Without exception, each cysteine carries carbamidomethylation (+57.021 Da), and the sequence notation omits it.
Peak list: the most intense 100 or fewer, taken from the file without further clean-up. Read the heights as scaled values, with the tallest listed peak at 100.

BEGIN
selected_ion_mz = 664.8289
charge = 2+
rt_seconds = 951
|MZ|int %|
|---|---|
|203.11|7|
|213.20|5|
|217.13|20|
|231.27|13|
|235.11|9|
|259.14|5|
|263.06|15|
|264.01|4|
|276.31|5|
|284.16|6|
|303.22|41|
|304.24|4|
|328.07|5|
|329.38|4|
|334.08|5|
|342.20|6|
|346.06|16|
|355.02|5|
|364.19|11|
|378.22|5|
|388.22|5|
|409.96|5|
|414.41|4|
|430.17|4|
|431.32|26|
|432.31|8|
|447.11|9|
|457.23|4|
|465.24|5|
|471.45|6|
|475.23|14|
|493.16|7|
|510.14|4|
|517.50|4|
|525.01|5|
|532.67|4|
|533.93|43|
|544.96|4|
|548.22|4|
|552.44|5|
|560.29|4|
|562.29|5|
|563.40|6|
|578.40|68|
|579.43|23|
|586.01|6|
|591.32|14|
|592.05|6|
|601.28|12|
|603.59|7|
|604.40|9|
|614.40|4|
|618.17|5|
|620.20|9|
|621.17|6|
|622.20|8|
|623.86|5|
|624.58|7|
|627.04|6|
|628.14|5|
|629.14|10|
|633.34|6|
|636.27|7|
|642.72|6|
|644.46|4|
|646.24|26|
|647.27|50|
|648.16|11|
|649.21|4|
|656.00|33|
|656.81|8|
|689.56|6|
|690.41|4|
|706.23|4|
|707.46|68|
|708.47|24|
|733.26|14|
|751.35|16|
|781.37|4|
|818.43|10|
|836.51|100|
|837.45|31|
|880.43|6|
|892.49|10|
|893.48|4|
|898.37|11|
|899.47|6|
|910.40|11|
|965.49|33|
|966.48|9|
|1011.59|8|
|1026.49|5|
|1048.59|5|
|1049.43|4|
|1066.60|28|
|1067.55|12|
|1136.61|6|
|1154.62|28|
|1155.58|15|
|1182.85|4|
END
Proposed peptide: FDTEEEFKKR
Posterior probability: 99%
Modifications: none; Theoretical neutral mass: 1327.6408 Da; Error: +1.8 ppm; Intensity explained: 62%; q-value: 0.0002; From protein: Arginine--tRNA ligase, cytoplasmic (RARS1, P54136); Location: 280-289; Measured neutral mass: 1327.643 Da; Residues the ladder does not order: none
Fragment ions: 836.51 y6, 707.46 y5, 578.40 y4, 533.93 y8(2+), 303.22 y2, 965.49 y7, 656.00 parent-H2O(2+), 837.45 y6 M+1, 1154.62 b9, 1066.60 y8, 431.32 y3, 708.47 y5 M+1, 579.43 y4 M+1, 751.35 b6, 1155.58 b9 M+1, 263.06 b2, 475.23 b4-H2O, 591.32 y9(2+), 733.26 b6-H2O, 1067.55 y8 M+1, 898.37 b7, 364.19 b3, 818.43 y6-H2O, 966.48 y7 M+1, 235.11 a2, 432.31 y3 M+1, 622.20 b5, 493.16 b4, 899.47 b7 M+1, 880.43 b7-H2O, 1136.61 b9-H2O, 1026.49 b8, 1048.59 y8-H2O, 465.24 a4, 1049.43 y8-H2O M+1

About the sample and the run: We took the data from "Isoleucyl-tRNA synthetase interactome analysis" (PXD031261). In terms of species, the sample is from Homo sapiens. Recorded for this sample: strain: HEK293T; material: cells (anti-Flag affinity purification eluate); treatment: bait: Flag-tagged IARS1 construct; extract: anti-Flag immunoprecipitation, in-gel trypsin digest. The protease used was trypsin. Note that the instrument was Orbitrap Fusion Lumos. Fragment masses are of low resolution, good to about 0.5 m/z.